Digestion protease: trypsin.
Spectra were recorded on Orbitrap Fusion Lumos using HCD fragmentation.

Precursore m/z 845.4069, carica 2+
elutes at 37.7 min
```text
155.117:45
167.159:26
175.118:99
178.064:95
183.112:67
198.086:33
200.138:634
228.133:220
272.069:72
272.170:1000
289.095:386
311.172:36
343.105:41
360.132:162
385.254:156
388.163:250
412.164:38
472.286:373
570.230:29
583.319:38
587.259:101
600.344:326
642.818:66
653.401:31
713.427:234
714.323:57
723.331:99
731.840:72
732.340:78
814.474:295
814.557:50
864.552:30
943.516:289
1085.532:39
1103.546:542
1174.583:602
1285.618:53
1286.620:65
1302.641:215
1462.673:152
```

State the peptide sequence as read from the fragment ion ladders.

From precursor m/z 845.4069 and charge 2+, the neutral mass comes to 1688.799 Da.

y series read C-terminus first; origin at water plus a proton (19.018):
y1 175.118: +156.100 = R
y2 272.170: +97.052 = P
y3 385.254: +113.084 = L/I
y4 472.286: +87.032 = S
y5 600.344: +128.058 = Q
y6 713.427: +113.083 = L/I
y7 814.474: +101.047 = T
y8 943.516: +129.042 = E
y9 1103.546: +160.030 = C(+57.02)
y10 1174.583: +71.037 = A
y11 1302.641: +128.058 = Q
y12 1462.673: +160.032 = C(+57.02)
Subtracting the last y ion from MH+: 227.13 = possibly A + R, or L/I + N, or Q + V (order not shown)

Starting from a proton (1.007), the b series reads from the N-terminus:
b2 228.133: +227.126 = possibly A + R, or L/I + N, or Q + V (order not shown)
b3 388.163: +160.030 = C(+57.02)
b5 587.259: +199.096 = possibly A + Q (order not shown)

Reading, N- to C-terminus: (227.126 Da)C(+57.02)QAC(+57.02)ETLQSLPR (unresolved stretches are given as masses). Each L may be isoleucine.

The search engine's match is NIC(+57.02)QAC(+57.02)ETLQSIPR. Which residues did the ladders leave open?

- NI: calculated 227.127, observed 227.126
Its calculated mass is 1688.797 Da, and the precursor gives 1688.799.

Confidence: almost certain
Identified fragments:
mz,ion
272.170,y2
200.138,a2
1174.583,y10
1103.546,y9
289.095,int C(+57.02)Q
472.286,y4
600.344,y5
814.474,y7
943.516,y8
388.163,b3
713.427,y6
228.133,b2
1302.641,y11
360.132,int C(+57.02)QA
385.254,y3
1462.673,y12
587.259,b5
175.118,y1
723.331,y12-17^2
732.340,y12^2 M+1
731.840,y12^2
642.818,y11-18^2
1286.620,y11-17 M+1
1285.618,y11-17
1085.532,y9-18
583.319,y5-17
570.230,b5-17